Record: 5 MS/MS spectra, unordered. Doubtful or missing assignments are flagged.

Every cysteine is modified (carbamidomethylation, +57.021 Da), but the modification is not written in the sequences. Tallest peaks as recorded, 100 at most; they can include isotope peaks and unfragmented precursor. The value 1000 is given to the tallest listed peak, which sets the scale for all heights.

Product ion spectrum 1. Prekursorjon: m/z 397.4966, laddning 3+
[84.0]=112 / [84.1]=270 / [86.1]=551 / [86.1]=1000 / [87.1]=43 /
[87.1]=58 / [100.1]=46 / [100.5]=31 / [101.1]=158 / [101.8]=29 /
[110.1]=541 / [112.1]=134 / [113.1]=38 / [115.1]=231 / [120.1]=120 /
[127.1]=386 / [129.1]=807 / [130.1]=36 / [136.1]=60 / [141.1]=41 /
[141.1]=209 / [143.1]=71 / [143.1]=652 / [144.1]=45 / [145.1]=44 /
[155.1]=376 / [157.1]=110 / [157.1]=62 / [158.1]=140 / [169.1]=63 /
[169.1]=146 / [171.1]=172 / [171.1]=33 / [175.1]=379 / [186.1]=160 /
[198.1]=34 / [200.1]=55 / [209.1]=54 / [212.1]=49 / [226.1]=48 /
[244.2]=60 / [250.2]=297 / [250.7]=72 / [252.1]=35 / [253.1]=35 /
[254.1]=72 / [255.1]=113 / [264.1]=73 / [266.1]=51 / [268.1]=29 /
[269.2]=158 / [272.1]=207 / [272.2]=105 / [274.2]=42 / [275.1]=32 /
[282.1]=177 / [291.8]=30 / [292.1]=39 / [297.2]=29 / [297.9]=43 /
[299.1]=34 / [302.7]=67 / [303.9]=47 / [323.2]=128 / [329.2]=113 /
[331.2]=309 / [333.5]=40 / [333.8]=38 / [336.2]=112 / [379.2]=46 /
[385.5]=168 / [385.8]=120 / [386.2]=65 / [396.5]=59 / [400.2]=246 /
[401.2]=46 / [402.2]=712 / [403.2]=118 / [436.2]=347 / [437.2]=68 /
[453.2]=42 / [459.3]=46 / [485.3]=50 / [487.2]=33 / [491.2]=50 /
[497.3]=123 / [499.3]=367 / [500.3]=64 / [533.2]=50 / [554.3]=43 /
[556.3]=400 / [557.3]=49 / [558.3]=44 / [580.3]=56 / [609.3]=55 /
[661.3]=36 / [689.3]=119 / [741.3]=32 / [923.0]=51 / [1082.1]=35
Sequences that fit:
#1 RRSSSS(+79.97)CDR (weak, 50%)
#2 RRSSS(+79.97)SCDR (weak, 45%)
Matched peaks (best match): y1 +R at 175.1, b3 +RRS at 400.2, b4 +S at 487.2, b4 2+ at 244.2, b6 +SS(+79.97) at 741.3, y1-NH3 at 158.1, y2-H2O at 272.1, b5-H2O at 556.3, b7-H3PO4 2+ at 402.2, a1 at 129.1, y1-H2O or b2 2+ at 157.1, b3 iso1 at 401.2

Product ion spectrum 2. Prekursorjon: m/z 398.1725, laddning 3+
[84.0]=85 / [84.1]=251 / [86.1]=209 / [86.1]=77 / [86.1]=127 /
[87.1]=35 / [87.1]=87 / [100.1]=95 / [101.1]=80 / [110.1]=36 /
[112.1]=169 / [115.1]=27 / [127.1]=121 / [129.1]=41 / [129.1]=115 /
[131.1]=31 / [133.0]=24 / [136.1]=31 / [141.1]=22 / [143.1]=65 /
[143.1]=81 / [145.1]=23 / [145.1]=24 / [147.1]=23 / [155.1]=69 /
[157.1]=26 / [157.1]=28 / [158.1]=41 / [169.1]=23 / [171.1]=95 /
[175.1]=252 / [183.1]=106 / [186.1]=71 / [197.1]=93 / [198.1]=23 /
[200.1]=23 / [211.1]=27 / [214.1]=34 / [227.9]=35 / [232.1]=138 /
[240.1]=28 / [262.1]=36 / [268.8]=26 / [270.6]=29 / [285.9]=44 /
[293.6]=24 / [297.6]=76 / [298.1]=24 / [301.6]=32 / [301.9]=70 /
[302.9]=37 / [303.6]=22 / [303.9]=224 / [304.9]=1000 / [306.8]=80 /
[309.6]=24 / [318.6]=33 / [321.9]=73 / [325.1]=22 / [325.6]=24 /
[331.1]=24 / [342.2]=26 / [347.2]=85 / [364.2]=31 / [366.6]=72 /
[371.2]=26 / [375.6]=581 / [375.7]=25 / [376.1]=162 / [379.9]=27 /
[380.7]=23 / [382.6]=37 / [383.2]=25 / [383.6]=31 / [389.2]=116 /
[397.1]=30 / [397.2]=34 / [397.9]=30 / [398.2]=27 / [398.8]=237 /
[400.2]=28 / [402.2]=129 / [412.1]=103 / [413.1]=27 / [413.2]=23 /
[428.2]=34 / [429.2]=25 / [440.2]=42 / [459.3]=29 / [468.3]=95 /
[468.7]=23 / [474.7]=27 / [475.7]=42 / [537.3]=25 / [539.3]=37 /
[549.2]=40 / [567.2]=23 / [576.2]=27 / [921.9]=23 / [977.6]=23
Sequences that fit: unknown

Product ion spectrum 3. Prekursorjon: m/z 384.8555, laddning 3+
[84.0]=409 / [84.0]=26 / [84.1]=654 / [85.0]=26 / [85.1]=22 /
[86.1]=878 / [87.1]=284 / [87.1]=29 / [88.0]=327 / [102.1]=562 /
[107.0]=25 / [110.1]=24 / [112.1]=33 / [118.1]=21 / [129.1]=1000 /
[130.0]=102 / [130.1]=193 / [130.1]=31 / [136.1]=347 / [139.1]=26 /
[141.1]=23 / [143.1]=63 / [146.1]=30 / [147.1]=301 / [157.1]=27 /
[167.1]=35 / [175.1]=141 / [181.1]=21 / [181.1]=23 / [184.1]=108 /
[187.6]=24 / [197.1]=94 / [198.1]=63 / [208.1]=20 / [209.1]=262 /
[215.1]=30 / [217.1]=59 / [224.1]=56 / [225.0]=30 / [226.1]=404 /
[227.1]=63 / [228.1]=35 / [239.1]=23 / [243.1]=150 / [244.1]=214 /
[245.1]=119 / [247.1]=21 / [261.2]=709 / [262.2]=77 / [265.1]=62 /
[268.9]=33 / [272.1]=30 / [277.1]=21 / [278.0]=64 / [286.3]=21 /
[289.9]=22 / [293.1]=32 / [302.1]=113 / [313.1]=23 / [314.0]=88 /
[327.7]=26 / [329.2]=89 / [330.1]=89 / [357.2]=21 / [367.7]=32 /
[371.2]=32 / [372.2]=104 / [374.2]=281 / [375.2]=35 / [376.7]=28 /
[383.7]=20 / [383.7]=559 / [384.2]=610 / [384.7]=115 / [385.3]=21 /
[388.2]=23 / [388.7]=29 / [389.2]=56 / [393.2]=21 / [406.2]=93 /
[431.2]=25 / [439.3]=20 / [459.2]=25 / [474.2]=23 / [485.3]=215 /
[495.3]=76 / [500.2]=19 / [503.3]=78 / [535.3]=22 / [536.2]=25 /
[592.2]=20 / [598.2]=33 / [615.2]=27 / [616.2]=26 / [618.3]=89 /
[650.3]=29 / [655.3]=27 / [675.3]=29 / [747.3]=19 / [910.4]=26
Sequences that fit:
#1 KPS(+79.97)ASRSPSR (weak, 45%)
#2 KPSAS(+79.97)RSPSR (very weak, 20%)
#3 KPSASRS(+79.97)PSR (very weak, 15%)
#4 KPSASRSPS(+79.97)R (very weak, 15%)
Matched peaks (best match): y1 +R at 175.1, y1 2+ at 88.0, y5 2+ at 302.1, b2 +KP at 226.1, b3 +S(+79.97) at 393.2, b3 2+ at 197.1, y2-H2O at 244.1, b2-NH3 at 209.1, b4-H3PO4 2+ at 184.1, y7-NH3 2+ or y7-H2O 2+ at 372.2

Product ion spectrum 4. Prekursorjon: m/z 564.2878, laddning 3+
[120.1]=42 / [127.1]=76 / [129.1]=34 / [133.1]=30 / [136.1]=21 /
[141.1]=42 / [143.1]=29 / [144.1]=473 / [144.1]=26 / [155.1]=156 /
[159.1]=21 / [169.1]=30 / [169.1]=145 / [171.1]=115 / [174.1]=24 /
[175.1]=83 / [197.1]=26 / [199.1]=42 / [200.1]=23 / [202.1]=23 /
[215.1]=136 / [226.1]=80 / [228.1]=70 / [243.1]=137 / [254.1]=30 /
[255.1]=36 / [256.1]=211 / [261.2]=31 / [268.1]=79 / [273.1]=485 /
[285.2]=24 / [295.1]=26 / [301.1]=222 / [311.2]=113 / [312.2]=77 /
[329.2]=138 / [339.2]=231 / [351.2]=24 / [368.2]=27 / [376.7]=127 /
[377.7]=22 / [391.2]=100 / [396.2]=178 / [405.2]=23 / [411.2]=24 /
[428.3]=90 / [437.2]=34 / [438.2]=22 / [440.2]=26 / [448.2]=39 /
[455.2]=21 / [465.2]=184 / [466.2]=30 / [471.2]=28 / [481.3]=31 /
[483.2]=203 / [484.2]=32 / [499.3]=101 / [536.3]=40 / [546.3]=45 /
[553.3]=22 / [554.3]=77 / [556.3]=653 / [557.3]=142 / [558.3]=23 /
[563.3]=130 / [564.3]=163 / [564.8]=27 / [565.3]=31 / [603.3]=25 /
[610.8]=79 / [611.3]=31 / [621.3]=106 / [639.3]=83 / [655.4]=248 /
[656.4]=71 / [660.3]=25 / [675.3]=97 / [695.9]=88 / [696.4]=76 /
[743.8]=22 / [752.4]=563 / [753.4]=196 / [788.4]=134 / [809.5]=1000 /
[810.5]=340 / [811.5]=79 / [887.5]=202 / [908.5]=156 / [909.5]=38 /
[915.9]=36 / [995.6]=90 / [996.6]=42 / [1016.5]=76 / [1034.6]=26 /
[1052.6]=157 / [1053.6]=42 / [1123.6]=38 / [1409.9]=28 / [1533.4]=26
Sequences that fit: unidentified

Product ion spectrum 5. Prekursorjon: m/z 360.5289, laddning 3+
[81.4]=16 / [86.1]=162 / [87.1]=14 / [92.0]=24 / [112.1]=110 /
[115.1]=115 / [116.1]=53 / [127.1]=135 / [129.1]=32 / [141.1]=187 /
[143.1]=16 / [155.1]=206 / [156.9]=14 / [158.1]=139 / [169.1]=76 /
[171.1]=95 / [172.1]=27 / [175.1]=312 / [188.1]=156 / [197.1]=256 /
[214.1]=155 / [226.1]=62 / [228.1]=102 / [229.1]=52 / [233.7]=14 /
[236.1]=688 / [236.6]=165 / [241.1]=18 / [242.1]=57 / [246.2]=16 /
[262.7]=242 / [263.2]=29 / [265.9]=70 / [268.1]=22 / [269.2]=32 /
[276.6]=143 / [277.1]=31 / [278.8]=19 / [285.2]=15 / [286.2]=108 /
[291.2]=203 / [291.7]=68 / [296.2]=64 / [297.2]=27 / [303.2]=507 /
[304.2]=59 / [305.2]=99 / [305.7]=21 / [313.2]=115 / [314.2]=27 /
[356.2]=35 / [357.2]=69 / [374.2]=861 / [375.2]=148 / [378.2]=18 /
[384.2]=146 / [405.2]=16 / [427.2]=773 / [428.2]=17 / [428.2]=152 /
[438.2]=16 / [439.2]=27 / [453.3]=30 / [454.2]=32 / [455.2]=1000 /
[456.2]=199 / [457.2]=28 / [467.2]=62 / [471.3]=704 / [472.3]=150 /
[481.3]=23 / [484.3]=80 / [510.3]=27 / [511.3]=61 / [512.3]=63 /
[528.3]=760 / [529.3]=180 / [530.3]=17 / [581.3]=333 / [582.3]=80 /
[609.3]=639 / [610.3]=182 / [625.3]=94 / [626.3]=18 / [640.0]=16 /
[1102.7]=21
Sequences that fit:
#1 S(+79.97)ASILGAPKR (weak, 60%)
#2 SAS(+79.97)ILGAPKR (very weak, 20%)
#3 S(+79.97)ASILGPAKR (very weak, 20%)
Matched peaks (best match): y1 +R at 175.1, y2 +K at 303.2, y4 +AP at 471.3, y4 2+ at 236.1, y5 +G at 528.3, b4 at 439.2, b5 2+ +L at 276.6, b6 +G at 609.3, y1-NH3 at 158.1, y2-NH3 at 286.2, b2-H3PO4 at 141.1, b6-H2O 2+ at 296.2, b7-H3PO4 2+ at 291.7, b3-H3PO4 or b5-H3PO4 2+ at 228.1, b6 2+ or y9 3+ at 305.2, Imm-L/I at 86.1, y4 iso1 at 472.3, y5 iso1 at 529.3, b6 iso1 at 610.3

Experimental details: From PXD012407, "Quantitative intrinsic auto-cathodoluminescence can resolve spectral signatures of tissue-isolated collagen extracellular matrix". Gels lysed in RIPA buffer, SDS-PAGE, collagen-weight gel bands sliced, reduced/alkylated, in-gel trypsin digestion, C18 StageTip desalting; nanoLC (Dionex Ultimate 3000) reversed-phase on Orbitrap Q Exactive; searched against bovine, rat and human proteomes. Acquisition was done on Q Exactive. Fragment masses are of low resolution, good to about 0.5 m/z.